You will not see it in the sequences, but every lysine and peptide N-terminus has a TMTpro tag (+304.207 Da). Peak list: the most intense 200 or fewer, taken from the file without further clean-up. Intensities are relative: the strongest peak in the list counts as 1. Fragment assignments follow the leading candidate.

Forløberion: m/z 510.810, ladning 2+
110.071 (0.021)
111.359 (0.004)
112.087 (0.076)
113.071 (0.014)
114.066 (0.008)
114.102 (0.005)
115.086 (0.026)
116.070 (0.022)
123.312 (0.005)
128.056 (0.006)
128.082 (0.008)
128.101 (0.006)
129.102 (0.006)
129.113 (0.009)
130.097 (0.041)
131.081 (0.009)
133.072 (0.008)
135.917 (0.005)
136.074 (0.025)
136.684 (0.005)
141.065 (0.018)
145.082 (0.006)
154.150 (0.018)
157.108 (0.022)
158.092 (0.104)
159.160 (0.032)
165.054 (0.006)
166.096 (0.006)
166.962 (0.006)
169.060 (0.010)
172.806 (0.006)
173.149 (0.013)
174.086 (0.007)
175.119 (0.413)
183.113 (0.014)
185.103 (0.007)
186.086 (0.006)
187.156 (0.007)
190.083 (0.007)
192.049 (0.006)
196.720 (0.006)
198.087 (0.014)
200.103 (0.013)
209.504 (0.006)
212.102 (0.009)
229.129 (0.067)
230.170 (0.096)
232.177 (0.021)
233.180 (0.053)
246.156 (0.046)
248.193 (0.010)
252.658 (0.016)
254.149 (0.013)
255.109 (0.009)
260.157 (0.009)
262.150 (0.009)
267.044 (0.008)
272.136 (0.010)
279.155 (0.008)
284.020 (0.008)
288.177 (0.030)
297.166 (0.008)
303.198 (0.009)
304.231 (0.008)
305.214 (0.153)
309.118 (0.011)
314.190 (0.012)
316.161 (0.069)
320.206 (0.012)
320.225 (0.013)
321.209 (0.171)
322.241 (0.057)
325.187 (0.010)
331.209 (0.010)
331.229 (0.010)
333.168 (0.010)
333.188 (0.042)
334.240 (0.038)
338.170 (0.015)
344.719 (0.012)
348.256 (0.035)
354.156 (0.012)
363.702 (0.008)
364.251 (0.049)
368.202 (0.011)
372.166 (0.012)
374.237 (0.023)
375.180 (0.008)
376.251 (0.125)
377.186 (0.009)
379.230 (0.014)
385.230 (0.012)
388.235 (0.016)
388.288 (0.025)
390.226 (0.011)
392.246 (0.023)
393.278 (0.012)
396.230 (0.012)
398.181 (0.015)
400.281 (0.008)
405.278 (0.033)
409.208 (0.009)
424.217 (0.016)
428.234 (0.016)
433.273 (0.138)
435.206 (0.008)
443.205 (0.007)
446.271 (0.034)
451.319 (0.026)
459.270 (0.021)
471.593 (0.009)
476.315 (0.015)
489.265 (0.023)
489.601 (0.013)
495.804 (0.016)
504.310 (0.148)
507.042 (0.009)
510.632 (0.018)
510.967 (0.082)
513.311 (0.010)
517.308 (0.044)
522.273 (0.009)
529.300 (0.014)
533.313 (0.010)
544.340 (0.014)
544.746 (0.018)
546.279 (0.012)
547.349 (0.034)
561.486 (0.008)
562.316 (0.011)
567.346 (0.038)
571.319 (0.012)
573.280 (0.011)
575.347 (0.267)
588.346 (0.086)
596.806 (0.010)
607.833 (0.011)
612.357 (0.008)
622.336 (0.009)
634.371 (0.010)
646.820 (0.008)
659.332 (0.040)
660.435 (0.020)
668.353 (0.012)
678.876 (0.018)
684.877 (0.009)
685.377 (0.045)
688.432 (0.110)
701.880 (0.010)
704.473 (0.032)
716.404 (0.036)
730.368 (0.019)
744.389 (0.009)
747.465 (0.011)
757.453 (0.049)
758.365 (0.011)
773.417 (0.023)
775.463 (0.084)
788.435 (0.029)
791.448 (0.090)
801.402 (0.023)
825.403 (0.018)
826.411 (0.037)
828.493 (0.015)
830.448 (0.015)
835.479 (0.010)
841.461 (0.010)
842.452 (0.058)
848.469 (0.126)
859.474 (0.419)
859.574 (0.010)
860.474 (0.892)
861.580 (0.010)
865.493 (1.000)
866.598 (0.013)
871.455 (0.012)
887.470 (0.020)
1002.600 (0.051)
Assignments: 112.087 -> imm(R-17) | 129.113 -> imm(R) | 157.108 -> y1-18 | 158.092 -> y1-17 | 175.119 -> y1 | 229.129 -> y2-17 | 246.156 -> y2 | 305.214 -> cleaved tag | 316.161 -> y3-17 | 333.188 -> y3 | 405.278 -> a1 | 433.273 -> b1 | 446.271 -> y4 | 476.315 -> a2 | 504.310 -> b2 | 517.308 -> y5 | 547.349 -> a3 | 571.319 -> y6-17 | 575.347 -> b3 | 588.346 -> y6 | 660.435 -> a4 | 688.432 -> b4 | 747.465 -> a5 | 757.453 -> b5-18 | 775.463 -> b5 | 828.493 -> b6-18
Potential peptides:
1. QAALSAR (very strong)
Mods: only the fixed ones
Monoisotopic mass: 1019.6048 Da
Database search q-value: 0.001
Protein's organism: Mus musculus
Stretches of unproven order: none

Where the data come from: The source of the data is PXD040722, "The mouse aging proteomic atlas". Taxonomy: Mus musculus. Conditions of this sample: strain: C57BL/6J; genotype: wild type; mixed in run: ages 6, 15, 24 and 30 months. The protein sample was treated with trypsin for digestion. Data were collected on Orbitrap Fusion Lumos.